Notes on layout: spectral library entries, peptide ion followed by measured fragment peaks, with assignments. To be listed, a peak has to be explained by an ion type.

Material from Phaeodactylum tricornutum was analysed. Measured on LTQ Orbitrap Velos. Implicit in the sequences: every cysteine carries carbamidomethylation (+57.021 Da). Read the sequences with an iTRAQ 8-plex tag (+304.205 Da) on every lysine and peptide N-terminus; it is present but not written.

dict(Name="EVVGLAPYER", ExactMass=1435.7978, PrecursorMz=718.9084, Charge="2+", mz=np.array([136.076,157.098,175.119,233.127,261.124,287.132,304.162,305.216,390.165,406.259,434.252,450.198,505.325,533.320,547.251,564.278,604.396,618.287,632.390,633.383,635.315,689.412,709.899,748.402,774.498,802.496,805.421,873.532,904.489,1003.558,1262.692]), intensity=np.array([41,41,525,48,68,34,41,36,61,54,934,52,106,443,348,285,38,84,265,40,226,252,137,82,70,313,842,438,717,1000,51]), label=["immonium Y","internal VG","y1","internal PY-CO","internal PY","y2-NH3","y2","intact tag","internal PYE","a1","b1","y3-NH3","a2","b2","y4-NH3","y4","a3","y5-NH3","b3","b3 isotope","y5","b4","precursor-H2O++","y6","a5","b5","y7","b6","y8","y9","b9"])
P(correct): 0.99

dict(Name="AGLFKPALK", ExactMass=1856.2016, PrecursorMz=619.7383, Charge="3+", mz=np.array([366.749,376.248,433.268,451.314,518.354,546.351,563.362,564.399,582.896,635.437,647.406,656.433,693.420,703.949,704.448,714.477,732.489,741.482]), intensity=np.array([110,233,143,436,67,232,687,183,108,87,123,58,302,92,129,58,1000,198]), label=["y4++","b1","b2","y1","a3","b3","b5++","y2","y5++","y3","b7++","y6++","b4","b8++","b8++ isotope","y4-H2O","y4","y8++"])
P(correct): 0.99

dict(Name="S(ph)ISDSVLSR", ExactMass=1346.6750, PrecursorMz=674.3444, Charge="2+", mz=np.array([175.119,245.125,487.314,561.336,625.355,689.375,763.395,776.407,875.476,876.478,988.563]), intensity=np.array([22,11,12,57,1000,33,32,11,16,25,11]), label=["y1","y2-NH3","b2-H3PO4","y5","precursor-H3PO4++","b4-H3PO4","y7","b5-H3PO4","b6-H3PO4","y8","b7-H3PO4"])
P(correct): 0.99